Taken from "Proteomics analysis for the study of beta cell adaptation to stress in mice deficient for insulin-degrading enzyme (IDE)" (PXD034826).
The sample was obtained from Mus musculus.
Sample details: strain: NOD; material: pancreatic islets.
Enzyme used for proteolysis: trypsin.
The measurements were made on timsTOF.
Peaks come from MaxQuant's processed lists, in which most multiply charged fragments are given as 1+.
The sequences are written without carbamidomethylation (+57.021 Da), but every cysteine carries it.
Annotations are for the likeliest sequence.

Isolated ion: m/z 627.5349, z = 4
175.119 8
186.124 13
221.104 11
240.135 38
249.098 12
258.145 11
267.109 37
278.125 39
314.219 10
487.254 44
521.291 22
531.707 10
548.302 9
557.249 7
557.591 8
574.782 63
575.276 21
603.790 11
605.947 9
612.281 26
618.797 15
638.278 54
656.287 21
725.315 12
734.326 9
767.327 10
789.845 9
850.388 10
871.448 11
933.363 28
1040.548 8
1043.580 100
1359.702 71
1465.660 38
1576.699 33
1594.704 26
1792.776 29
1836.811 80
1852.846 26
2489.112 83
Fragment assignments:
487.254	y4
603.790	y10^2
1465.660	y13
1594.704	y14
656.287	b6
258.145	y2-18
1576.699	y14-18
638.278	b6-18
767.327	b7-18
Suggested sequence: EGEKPDEKESGDKPEAQKPNEK with a calcium ion in place of two protons (+37.947 Da); the site is not settled
Probability: 0.40
Other possibilities: none close
Measured neutral mass: 2506.110 Da